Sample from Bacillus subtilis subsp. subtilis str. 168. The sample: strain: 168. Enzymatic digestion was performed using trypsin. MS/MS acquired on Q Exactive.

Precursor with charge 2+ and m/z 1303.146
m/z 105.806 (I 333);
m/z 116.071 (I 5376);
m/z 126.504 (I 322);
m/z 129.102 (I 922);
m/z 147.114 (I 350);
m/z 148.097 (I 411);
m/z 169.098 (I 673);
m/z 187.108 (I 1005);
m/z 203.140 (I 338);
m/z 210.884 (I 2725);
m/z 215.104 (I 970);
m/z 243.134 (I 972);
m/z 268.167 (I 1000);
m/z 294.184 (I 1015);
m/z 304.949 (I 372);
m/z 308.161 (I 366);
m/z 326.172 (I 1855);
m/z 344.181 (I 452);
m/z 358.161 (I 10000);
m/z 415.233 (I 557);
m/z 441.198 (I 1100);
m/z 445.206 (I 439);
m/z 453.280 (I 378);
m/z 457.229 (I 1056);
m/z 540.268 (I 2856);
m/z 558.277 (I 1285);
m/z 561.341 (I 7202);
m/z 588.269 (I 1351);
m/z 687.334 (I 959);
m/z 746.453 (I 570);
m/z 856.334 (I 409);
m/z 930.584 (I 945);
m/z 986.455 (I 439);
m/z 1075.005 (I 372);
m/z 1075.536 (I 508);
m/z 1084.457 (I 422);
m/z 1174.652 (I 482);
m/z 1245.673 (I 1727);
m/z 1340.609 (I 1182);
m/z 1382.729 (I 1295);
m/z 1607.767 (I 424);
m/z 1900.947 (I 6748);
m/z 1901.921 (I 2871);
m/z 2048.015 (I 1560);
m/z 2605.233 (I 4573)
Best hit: DVEVTFPEEYHAEELAGKPAVFK - good, 90%
Modifications: none
Chemical formula: C120H177N27O38
Bonds covered: 6 of 22
From protein: Trigger factor (tig, A0AAX3RSR3)
Position in protein: 214-236
Protein's organism: Bacillus subtilis
Measured neutral mass: 2604.277 Da
Fragment annotation: 561.341 [y5], 294.184 [y2], 187.108 [a2], 215.104 [b2], 930.584 [y9], 129.102 [y1-H2O], 746.453 [y7], 147.114 [y1]